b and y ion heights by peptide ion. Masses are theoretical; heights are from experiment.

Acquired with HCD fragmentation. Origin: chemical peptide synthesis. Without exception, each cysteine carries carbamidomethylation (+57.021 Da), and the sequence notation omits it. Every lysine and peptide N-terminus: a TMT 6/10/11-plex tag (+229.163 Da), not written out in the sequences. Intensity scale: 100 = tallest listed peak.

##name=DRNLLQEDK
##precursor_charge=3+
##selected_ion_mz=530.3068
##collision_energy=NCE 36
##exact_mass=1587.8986
               peak_mz    RelativeIntensity %                  label
--------------------------------------------------------------------
               246.155                      3                  y2 2+
               251.153                     21                  b2 2+
               308.174                     35                  b3 2+
               345.197                     21                     b1
               364.716                     30                  b4 2+
               374.706                      3                  y4 2+
               376.276                    100                     y1
               421.258                     32                  b5 2+
               485.288                     43                  b6 2+
               491.303                     68                     y2
               501.298                      5                     b2
               549.809                     33                  b7 2+
               607.322                     90                  b8 2+
               615.341                      5                     b3
               620.345                     86                     y3
               622.862                     31                  y8 2+
               728.425                     10                     b4
               748.404                     79                     y4
               841.509                     16                     b5
               861.488                     20                     y5
               969.568                      8                     b6
               974.572                      8                     y6
              1088.615                      7                     y7
              1098.610                      6                     b7
              1213.637                     10                     b8

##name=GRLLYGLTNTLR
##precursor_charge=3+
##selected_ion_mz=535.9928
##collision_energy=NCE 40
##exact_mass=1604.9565
               peak_mz    RelativeIntensity %                  label
--------------------------------------------------------------------
               175.119                    100                     y1
               222.150                     31                  b2 2+
               278.692                      4                  b3 2+
               287.192                      3                     b1
               288.203                      8                     y2
               335.234                      5                  b4 2+
               389.251                      7                     y3
               416.766                      5                  b5 2+
               443.293                      2                     b2
               445.276                     24                  b6 2+
               501.819                     22                  b7 2+
               503.294                     16                     y4
               552.342                     29                  b8 2+
               556.377                      2                     b3
               604.341                     37                     y5
               609.364                     59                  b9 2+
               659.888                     13                 b10 2+
               660.393                     12                 y11 2+
               716.430                      7                 b11 2+
               717.425                     16                     y6
               774.447                     53                     y7
               832.524                      3                     b5
               889.546                      6                     b6
               937.510                     35                     y8
              1002.630                      3                     b7
              1050.594                      8                     y9
              1103.677                      3                     b8
              1163.678                     11                    y10
              1217.720                      2                     b9

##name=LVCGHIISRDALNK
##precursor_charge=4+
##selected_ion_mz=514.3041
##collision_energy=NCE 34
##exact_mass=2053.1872
               peak_mz    RelativeIntensity %                  label
--------------------------------------------------------------------
               343.254                      7                     b1
               376.276                     18                     y1
               398.720                     48                  b5 2+
               422.583                      2                  b9 3+
               442.323                     10                     b2
               455.263                      9                  b6 2+
               460.926                      7                 b10 3+
               465.947                     11                 y10 3+
               473.288                      8                  y6 2+
               484.605                      3                 b11 3+
               484.954                      5                 y11 3+
               490.319                     16                     y2
               511.805                      3                  b7 2+
               516.804                     20                  y7 2+
               522.299                      3                 b12 3+
               538.298                      1                 y12 3+
               560.314                      2                 b13 3+
               571.321                      3                 y13 3+
               573.346                    100                  y8 2+
               602.353                     10                     b3
               629.888                     79                  y9 2+
               633.371                     10                  b9 2+
               659.375                     30                     b4
               674.440                      3                     y4
               690.885                      1                 b10 2+
               698.417                      5                 y10 2+
               726.403                      4                 b11 2+
               726.928                      6                 y11 2+
               782.945                      1                 b12 2+
               789.467                      2                     y5
               796.434                      6                     b5
               806.943                      3                 y12 2+

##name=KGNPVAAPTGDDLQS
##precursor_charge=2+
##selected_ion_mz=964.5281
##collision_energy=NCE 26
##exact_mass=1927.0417
               peak_mz    RelativeIntensity %                  label
--------------------------------------------------------------------
               234.108                      9                     y2
               347.193                      2                     y3
               548.848                     42                  b7 2+
               587.428                      7                     b1
               597.374                      2                  b8 2+
               634.268                      2                     y6
               644.450                      3                     b2
               647.898                     11                  b9 2+
               676.409                      5                 b10 2+
               733.922                     40                 b11 2+
               735.316                      2                     y7
               758.492                     26                     b3
               791.435                    100                 b12 2+
               832.368                     72                     y8
               847.978                     58                 b13 2+
               855.545                      2                     b4
               903.405                     23                     y9
               912.007                     90                 b14 2+
               954.614                     31                     b5
               974.443                      7                    y10
              1025.651                     43                     b6
              1096.688                     75                     b7
              1170.564                      6                    y12
              1294.788                      4                     b9
              1351.810                      1                    b10
              1466.837                      1                    b11
              1581.864                      3                    b12
              1694.948                      2                    b13

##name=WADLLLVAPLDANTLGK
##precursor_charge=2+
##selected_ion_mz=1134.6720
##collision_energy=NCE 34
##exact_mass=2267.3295
               peak_mz    RelativeIntensity %                  label
--------------------------------------------------------------------
               376.276                     21                     y1
               416.250                     30                     b1
               433.297                     49                     y2
               487.287                     19                     b2
               546.381                     18                     y3
               579.340                      1                  y9 2+
               602.314                    100                     b3
               647.429                     16                     y4
               715.398                     53                     b4
               761.472                      8                     y5
               828.482                     70                     b5
               832.509                     27                     y6
               941.566                     58                     b6
               947.536                      6                     y7
              1040.634                     42                     b7
              1060.620                      2                     y8
              1111.671                     31                     b8
              1157.673                     49                     y9
              1228.710                     34                    y10
              1327.778                     15                    y11
              1436.835                      2                    b11
              1440.862                      9                    y12
              1553.946                      3                    y13
              1667.031                      2                    y14

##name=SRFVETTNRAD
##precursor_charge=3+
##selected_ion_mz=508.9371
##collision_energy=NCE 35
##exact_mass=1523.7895
               peak_mz    RelativeIntensity %                  label
--------------------------------------------------------------------
               134.045                     20                     y1
               237.155                     60                  b2 2+
               424.745                     60                  b5 2+
               475.269                     20                  b6 2+
               525.793                     40                  b7 2+
               576.274                     40                     y5
               582.814                     60                  b8 2+
               677.321                    100                     y6
               806.364                     60                     y7

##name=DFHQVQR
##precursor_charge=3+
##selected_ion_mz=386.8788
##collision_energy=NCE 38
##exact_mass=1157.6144
               peak_mz    RelativeIntensity %                  label
--------------------------------------------------------------------
               175.119                     40                     y1
               303.178                     13                     y2
               315.166                      5                  b3 2+
               334.185                      8                  y5 2+
               345.197                    100                     b1
               379.195                      6                  b4 2+
               402.246                     26                     y3
               428.729                      1                  b5 2+
               492.266                     53                     b2
               530.305                     32                     y4
               629.324                     12                     b3
               667.363                      3                     y5

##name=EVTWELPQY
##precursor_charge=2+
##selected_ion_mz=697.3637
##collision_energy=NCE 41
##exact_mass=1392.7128
               peak_mz    RelativeIntensity %                  label
--------------------------------------------------------------------
               182.081                      9                     y1
               310.140                      8                     y2
               359.213                     42                     b1
               407.193                     26                     y3
               458.281                     39                     b2
               559.329                     74                     b3
               745.408                     50                     b4
               874.451                    100                     b5
               987.535                      9                     b6

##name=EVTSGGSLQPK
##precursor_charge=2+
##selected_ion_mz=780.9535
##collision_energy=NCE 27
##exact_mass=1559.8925
               peak_mz    RelativeIntensity %                  label
--------------------------------------------------------------------
               359.213                     20                     b1
               376.276                      6                     y1
               458.281                     23                     b2
               473.328                    100                     y2
               559.329                     15                     b3
               601.387                     11                     y3
               646.361                      9                     b4
               703.382                      8                     b5
               714.471                      5                     y4
               760.404                      7                     b6
               801.503                      4                     y5
               847.436                      9                     b7
               858.525                      4                     y6
               915.546                      8                     y7
               960.520                     12                     b8
              1002.578                     11                     y8
              1088.578                     50                     b9
              1103.626                     12                     y9
              1202.694                      8                    y10

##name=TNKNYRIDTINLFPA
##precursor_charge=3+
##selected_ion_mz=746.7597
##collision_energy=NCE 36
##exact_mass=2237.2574
               peak_mz    RelativeIntensity %                  label
--------------------------------------------------------------------
               187.108                    100                     y2
               334.176                      5                     y3
               618.367                      3                  b6 2+
               732.422                     18                  b8 2+
               782.946                      6                  b9 2+
               839.488                      6                 b10 2+
               896.510                     77                 b11 2+
               897.509                     17                 y13 2+
               953.052                     18                 b12 2+
              1026.586                      6                 b13 2+

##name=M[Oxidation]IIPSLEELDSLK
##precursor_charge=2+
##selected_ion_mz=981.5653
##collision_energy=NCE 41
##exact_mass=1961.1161
               peak_mz    RelativeIntensity %                  label
--------------------------------------------------------------------
               376.276                     81                     y1
               377.206                     64                     b1
               489.360                     29                     y2
               490.290                     46                     b2
               576.392                    100                     y3
               603.374                     24                     b3
               691.419                     22                     y4
               787.459                      2                     b5
               804.503                     15                     y5
               933.545                     12                     y6
              1062.588                      8                     y7
              1175.672                      4                     y8
              1262.704                      6                     y9
              1359.757                     38                    y10
              1472.841                      4                    y11
              1585.925                      1                    y12

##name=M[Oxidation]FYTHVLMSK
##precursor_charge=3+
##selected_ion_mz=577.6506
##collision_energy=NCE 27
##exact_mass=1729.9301
               peak_mz    RelativeIntensity %                  label
--------------------------------------------------------------------
               376.276                     14                     y1
               463.226                    100                  b5 2+
               463.308                     39                     y2
               472.283                      5                  y6 2+
               512.760                     65                  b6 2+
               524.274                      1                     b2
               569.302                     41                  b7 2+
               594.348                     59                     y3
               634.822                      5                  b8 2+
               678.338                      2                  b9 2+
               687.337                      3                     b3
               707.432                     72                     y4
               788.385                     18                     b4
               806.501                     15                     y5
               925.444                      6                     b5